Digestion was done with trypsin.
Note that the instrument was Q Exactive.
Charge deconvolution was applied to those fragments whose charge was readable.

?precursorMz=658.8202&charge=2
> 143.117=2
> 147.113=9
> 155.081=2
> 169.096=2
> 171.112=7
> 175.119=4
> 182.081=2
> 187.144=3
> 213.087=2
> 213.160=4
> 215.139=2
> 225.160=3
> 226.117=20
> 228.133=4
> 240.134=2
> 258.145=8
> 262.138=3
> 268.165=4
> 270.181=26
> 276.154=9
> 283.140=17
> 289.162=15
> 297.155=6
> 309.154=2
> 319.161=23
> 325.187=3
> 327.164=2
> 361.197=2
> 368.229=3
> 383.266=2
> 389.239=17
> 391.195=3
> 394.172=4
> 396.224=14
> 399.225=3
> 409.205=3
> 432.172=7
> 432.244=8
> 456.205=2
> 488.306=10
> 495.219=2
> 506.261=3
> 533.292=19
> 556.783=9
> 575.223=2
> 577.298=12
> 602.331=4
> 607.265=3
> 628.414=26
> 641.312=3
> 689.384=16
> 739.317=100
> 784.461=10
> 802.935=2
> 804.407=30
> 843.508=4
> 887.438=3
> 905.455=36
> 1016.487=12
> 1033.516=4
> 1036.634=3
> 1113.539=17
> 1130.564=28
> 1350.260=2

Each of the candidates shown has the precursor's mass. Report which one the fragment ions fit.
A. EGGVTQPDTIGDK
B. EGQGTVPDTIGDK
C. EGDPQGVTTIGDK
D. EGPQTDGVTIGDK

EGPQTDGVTIGDK, labeled D. The number of matched b and y ions is 6 for A, 6 for B, 6 for C and 10 for D.

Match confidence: 0.99
Annotated peaks:
- y1, 147.113
- internal-GVT-H2O, 240.134
- internal-GVT, 258.145
- y2, 262.138
- internal-GPQ, 283.140
- internal-PQT-H2O, 309.154
- y3, 319.161
- internal-PQT, 327.164
- b4-H2O, 394.172
- y4, 432.244
- b5-H2O, 495.219
- y5, 533.292
- y11-H2O++, 556.783
- y7, 689.384
- y8, 804.407
- y9-H2O, 887.438
- y9, 905.455
- y10-NH3, 1016.487
- y10, 1033.516
- y11-NH3, 1113.539
- y11, 1130.564